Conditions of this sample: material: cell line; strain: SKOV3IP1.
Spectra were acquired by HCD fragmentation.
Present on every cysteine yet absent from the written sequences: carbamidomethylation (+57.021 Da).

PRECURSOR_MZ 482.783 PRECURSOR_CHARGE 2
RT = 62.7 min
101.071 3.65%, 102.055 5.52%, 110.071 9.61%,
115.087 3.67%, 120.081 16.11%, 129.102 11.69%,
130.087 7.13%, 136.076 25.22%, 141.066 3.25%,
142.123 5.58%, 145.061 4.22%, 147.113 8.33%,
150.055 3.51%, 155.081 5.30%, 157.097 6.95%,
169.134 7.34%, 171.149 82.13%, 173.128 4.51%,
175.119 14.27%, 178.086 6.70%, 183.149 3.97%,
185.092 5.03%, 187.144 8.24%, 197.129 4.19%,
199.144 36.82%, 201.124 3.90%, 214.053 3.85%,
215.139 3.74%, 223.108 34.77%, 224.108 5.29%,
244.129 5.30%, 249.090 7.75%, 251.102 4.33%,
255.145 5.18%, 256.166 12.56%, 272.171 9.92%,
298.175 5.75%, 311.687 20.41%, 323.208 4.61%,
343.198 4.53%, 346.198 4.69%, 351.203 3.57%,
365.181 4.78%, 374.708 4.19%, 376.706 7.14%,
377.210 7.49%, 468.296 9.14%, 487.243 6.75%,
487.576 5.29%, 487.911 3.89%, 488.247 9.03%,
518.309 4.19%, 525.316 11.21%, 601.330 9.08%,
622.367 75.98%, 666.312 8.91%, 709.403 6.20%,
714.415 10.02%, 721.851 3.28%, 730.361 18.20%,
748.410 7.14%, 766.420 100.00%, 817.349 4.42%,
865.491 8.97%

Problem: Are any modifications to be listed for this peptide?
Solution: No, none.

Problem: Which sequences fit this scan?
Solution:
- VVGSPGPVPR (confidence 0.99)

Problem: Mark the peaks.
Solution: 175.119 [y1 +R], 272.171 [y2 +P], 468.296 [y4 +PV], 525.316 [y5 +G], 622.367 [y6 +P], 311.687 [y6++], 709.403 [y7 +S], 766.420 [y8 +G], 865.491 [y9 +V], 199.144 [b2 +VV], 256.166 [b3 +G], 343.198 [b4 +S], 255.145 [y2-NH3], 346.198 [y7-H2O++], 748.410 [y8-H2O], 374.708 [y8-H2O++], 171.149 [a2], 129.102 [int VG-CO], 145.061 [int GS], 155.081 [int PG], 157.097 [int VG], 169.134 [int PV-CO], 185.092 [int SP], 197.129 [int PV], 244.129 [int VGS], 351.203 [int PGPV]

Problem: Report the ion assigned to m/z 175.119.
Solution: The ion observed at m/z 175.119 is y1. It represents the last residue (R), charge 1+.